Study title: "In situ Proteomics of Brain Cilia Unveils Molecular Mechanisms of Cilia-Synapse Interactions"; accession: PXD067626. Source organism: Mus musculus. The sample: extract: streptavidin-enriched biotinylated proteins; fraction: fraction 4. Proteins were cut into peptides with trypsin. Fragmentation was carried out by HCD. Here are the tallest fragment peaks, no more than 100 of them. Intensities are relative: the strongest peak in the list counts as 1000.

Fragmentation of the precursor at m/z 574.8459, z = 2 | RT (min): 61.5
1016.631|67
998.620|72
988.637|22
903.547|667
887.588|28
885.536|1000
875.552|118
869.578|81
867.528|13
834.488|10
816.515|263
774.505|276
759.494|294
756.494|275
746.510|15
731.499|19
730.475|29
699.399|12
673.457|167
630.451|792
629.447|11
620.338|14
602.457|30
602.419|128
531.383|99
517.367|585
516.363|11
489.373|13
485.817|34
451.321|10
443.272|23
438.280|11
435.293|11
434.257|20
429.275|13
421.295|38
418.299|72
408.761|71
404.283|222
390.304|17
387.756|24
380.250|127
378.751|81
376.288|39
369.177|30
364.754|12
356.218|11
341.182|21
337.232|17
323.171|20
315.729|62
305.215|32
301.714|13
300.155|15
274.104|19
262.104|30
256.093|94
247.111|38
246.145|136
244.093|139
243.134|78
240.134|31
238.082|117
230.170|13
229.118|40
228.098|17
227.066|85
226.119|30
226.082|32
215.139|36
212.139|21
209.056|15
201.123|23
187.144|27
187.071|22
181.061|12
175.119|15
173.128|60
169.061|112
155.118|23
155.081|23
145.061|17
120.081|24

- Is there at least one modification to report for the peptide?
  Yes, namely a TMTpro tag on the N-terminus.

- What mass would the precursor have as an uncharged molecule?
  1147.677 Da = 2 × (m/z − 1.00728).

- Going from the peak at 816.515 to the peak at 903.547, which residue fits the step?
  Difference 87.032, in line with serine (S) (residue mass 87.032).

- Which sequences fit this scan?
    (+304.21)-VLIEGSIN - very high, 99%

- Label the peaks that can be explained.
  internal-GS at 145.061; internal-EG-H2O at 169.061; internal-SI-CO at 173.128; internal-EG at 187.071; internal-SI at 201.123; internal-IE-CO at 215.139; y2-NH3 at 229.118; internal-IE at 243.134; y2 at 246.145; internal-EGS-H2O at 256.093; internal-EGS at 274.104; internal-IEG at 300.155; intact tag at 305.215; internal-LIE at 356.218; a1 at 376.288; b1 at 404.283; a2 at 489.373; b2 at 517.367; a3 at 602.457; b3 at 630.451; a4 at 731.499; b4 at 759.494; b5 at 816.515; a6 at 875.552; b6-H2O at 885.536; b6 at 903.547; a7 at 988.637; b7-H2O at 998.620; b7 at 1016.631

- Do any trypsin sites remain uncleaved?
  Missed sites: 0.

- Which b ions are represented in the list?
  b1, b2, b3, b4, b5, b6 and b7.